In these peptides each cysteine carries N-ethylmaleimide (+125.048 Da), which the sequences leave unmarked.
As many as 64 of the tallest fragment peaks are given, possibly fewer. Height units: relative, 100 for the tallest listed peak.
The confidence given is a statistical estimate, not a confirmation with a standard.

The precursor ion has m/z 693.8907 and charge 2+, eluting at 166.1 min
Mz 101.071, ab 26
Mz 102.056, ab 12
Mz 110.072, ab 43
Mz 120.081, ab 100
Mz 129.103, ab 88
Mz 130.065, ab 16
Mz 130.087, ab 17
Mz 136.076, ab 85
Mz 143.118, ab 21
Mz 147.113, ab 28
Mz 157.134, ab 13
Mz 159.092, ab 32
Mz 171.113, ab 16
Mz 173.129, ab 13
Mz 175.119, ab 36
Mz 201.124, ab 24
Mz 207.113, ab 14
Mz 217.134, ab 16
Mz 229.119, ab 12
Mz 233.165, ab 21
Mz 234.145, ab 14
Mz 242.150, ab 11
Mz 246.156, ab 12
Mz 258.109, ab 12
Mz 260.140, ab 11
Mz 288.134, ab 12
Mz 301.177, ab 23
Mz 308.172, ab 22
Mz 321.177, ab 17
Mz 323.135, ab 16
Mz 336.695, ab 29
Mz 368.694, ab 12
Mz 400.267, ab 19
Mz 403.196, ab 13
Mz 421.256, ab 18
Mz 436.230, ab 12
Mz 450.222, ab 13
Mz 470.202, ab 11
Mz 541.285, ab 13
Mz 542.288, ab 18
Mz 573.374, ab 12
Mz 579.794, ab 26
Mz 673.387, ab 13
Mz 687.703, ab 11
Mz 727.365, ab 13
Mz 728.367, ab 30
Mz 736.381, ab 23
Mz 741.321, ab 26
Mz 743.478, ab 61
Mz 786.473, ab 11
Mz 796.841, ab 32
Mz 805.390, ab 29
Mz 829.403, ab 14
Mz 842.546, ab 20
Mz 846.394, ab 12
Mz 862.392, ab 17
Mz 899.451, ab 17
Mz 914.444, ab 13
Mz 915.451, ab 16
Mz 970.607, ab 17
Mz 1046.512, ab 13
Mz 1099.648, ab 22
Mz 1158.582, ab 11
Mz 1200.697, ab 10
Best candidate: WTEQVGLTLIAR
Posterior probability: 0.99
Modifications: none
Molecular formula: C63H103N17O18
Matched intensity: 21%
Stretches of unproven order: G6-L7
What each peak is: 175.12 = y1 | 246.16 = y2 | 573.37 = y5 | 743.48 = y7 | 842.55 = y8 | 970.61 = y9 | 1099.65 = y10 | 1200.70 = y11 | 288.13 = b2 | 915.45 = b8 | 260.14 = a2 | 101.07 = Imm-Q | 102.06 = Imm-E | 159.09 = Imm-W
Likely also present: GLHLPM[Oxidation]AYFLQSEACHHLEESSK [z=4] - 147.11 = y1 | 171.11 = b2 | 234.15 = y2 | 308.17 = b3 | 321.18 = y3 | 421.26 = b4 | 450.22 = y4 | 736.38 = b7 | 829.40 = y7 | 899.45 = b8 | 1046.51 = b9

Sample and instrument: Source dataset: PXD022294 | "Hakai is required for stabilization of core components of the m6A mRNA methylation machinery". Species of origin: Drosophila melanogaster. The sample: strain: S2R+; material: cells; genotype: control knockdown (lacZ dsRNA). Digestion protease: trypsin. Instrument: Q Exactive Plus; fragmentation: HCD.